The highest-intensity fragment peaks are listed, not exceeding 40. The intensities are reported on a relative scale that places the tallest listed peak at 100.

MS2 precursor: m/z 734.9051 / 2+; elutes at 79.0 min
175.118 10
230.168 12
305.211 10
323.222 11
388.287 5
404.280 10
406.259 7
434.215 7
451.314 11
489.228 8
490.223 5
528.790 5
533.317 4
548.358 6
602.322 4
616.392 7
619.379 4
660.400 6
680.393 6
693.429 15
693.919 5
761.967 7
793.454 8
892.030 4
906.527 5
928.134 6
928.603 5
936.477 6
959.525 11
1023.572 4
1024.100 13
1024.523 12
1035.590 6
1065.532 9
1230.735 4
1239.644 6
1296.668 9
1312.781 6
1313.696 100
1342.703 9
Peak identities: y1 at 175.118 | whole tag at 305.211 | b1 at 404.280 | y3 at 434.215 | b2 at 533.317 | b3 at 680.393 | b6 at 1035.590 | y8 at 1065.532
Putative IDs:
1. (+304.21)-VEFILEQMR, 90%
Modifications: a TMTpro tag on the N-terminus
Molecular formula: C60[13C]7H110N14[15N]2O18S
Calculated mass: 1467.8080 Da
Intensity explained: 16%
Cleavages seen: 5 of 8
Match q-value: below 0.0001
Neutral mass: 1467.796 Da
Residues the ladder does not order: I4-E6, Q7-M8

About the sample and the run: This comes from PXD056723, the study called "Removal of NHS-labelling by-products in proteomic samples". The study covers Homo sapiens and Bos taurus. Sample conditions: strain: Expi293; material: cell line tryptic peptides; treatment: Tris quench. The protease used was trypsin. Fragmentation by HCD; spectra measured on Orbitrap Ascend.